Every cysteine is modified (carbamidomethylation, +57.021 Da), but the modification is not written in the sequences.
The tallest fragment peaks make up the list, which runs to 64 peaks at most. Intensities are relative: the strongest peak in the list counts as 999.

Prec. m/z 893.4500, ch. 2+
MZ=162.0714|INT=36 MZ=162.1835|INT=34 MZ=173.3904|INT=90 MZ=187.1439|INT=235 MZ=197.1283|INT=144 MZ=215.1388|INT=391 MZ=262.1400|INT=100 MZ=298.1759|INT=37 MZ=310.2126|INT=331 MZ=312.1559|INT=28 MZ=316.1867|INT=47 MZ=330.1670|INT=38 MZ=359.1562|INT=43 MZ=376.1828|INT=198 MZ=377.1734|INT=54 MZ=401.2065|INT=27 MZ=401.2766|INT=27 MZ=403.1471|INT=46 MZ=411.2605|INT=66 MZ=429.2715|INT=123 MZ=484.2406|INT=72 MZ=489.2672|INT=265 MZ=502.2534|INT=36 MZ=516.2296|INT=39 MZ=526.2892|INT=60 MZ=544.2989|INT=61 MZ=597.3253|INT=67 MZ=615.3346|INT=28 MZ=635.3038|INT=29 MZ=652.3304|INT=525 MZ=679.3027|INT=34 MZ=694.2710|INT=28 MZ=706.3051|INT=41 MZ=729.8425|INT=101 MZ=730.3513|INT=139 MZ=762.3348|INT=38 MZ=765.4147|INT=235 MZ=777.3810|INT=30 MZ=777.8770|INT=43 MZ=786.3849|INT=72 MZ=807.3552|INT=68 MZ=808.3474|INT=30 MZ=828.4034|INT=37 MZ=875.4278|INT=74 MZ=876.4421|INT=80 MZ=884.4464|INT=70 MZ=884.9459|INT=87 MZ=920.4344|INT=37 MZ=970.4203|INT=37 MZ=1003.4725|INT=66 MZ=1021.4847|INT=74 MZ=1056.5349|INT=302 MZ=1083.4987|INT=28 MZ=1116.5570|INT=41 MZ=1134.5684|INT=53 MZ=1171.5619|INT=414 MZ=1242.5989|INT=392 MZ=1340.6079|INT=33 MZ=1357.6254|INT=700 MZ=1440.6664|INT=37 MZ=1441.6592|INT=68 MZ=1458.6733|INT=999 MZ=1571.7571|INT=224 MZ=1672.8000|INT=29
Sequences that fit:
* LTITN[+0.9840]ADYQIYLNDK	high
Elemental formula: C80H124N18O28
Precursor error: +1.2 ppm
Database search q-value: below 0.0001
From protein: D-alanyl-D-alanine carboxypeptidase (FEAC_08450, A0A0D8FWD0)
Protein positions: 130-144
Species: Ferrimicrobium acidiphilum
Measured neutral mass: 1784.885 Da
Order not fixed by the main ion series: Y8-Q9, D14-K15
Assigned peaks: y2 at 262.1400, y3 at 376.1828, y4 at 489.2672, y5 at 652.3304, y6 at 765.4147, y8 at 1056.5349, y9 at 1171.5619, y10 at 1242.5989, y11 at 1357.6254, y12 at 1458.6733, y12++ at 729.8425, y13 at 1571.7571, y13++ at 786.3849, y14 at 1672.8000, b2 at 215.1388, b4 at 429.2715, b5 at 544.2989, b6 at 615.3346, b9 at 1021.4847, b10 at 1134.5684, y3-NH3 at 359.1562, y5-NH3 at 635.3038, y7-NH3 at 876.4421, y11-NH3 at 1340.6079, y12-H2O at 1440.6664, y12-NH3 at 1441.6592, y13-H2O++ at 777.3810, y13-NH3++ at 777.8770, b2-H2O at 197.1283, b3-H2O at 310.2126, b4-H2O at 411.2605, b5-H2O at 526.2892, b6-H2O at 597.3253, b9-H2O at 1003.4725, b10-H2O at 1116.5570, a2 at 187.1439, a4 at 401.2766, precursor-H2O++ at 884.4464, internal-TIT-H2O at 298.1759, internal-ITN[+0.9840]-H2O at 312.1559, internal-TIT at 316.1867, internal-ITN[+0.9840] at 330.1670, internal-ITN[+0.9840]A at 401.2065, internal-TN[+0.9840]AD at 403.1471, precursor-H2O++ isotope at 884.9459

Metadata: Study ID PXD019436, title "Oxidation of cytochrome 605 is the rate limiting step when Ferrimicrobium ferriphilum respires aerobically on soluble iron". Species of origin: Ferrimicrobium acidiphilum DSM 19497. Sample details: run type: fraction series; strain: DSM 19497; material: cells; fraction: basic reverse phase fraction 09. The protease here was trypsin. The instrument in this experiment was Orbitrap Fusion; ions were fragmented by HCD.